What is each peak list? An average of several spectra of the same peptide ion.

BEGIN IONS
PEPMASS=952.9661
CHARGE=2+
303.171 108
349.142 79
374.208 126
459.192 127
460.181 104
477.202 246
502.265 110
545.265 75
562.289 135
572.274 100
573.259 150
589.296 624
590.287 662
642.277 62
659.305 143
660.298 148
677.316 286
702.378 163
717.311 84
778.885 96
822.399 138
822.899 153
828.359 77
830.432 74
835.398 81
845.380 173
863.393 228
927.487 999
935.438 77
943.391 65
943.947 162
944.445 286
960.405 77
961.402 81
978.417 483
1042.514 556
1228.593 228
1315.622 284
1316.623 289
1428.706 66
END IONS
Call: FNSQLSWDPQISQAAGR [99%]
Molecular formula: C83H125N25O27
Theoretical neutral mass: 1903.9177 Da
Bonds covered: 13 of 16
Residues the ladder does not order: F1-N2, A15-R17
Ions assigned:
y3 303.171
b3 349.142
y4 374.208
b4-18 459.192
b4-17 460.181
b4 477.202
y5 502.265
a5 562.289
b5-18 572.274
b5-17 573.259
y6 589.296
b5 590.287
b6-18 659.305
b6-17 660.298
b6 677.316
y7 702.378
y14^2 778.885
y15^2 822.399
y15^2 iso1 822.899
y8 830.432
a7 835.398
b7-18 845.380
b7 863.393
y9 927.487
parent-18^2 943.947
parent-17^2 944.445
b8-18 960.405
b8-17 961.402
b8 978.417
y10 1042.514
y11 1228.593
y12 1315.622
b11 1316.623
y13 1428.706

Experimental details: The sample was taken from Zea mays. Frag. method: CID.